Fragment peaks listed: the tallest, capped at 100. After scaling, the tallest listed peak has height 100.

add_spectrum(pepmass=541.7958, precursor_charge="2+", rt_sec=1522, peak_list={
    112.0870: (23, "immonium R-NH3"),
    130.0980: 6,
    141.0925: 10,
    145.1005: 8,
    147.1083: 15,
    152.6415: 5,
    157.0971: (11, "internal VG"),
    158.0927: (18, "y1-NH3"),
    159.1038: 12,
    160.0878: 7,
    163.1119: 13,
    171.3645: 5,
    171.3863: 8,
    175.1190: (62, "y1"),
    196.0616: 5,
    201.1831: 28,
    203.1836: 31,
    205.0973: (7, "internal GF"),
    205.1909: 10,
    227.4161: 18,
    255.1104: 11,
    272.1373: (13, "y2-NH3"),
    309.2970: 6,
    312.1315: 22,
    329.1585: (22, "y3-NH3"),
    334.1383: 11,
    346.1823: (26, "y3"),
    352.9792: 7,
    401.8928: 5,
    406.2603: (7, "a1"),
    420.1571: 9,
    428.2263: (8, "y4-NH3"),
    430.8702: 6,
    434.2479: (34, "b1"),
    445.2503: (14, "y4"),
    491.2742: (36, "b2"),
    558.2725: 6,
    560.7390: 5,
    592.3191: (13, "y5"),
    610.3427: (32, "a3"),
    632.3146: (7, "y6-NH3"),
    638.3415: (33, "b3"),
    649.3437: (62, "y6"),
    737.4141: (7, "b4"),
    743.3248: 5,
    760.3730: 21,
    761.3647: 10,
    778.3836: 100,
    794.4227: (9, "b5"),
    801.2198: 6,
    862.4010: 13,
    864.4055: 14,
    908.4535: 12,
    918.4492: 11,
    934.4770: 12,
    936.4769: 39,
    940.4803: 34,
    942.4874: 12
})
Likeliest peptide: (+304.21)-EGFVGNR
Estimated probability: 0.99
Not ruled out: none
Molecular formula: C40[13C]7H75N14[15N]O14; Calculated mass: 1081.5823 Da; Precursor mass error: -4.9 ppm; Bond coverage: 6 of 6; Measured neutral mass: 1081.577 Da; Residues whose order the peaks leave open: none

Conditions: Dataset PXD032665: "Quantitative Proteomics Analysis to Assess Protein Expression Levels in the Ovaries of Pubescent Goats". Organism: Capra hircus. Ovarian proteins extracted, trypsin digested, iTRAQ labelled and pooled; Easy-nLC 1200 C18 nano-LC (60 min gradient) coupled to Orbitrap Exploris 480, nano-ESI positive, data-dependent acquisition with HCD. Proteolysis: trypsin.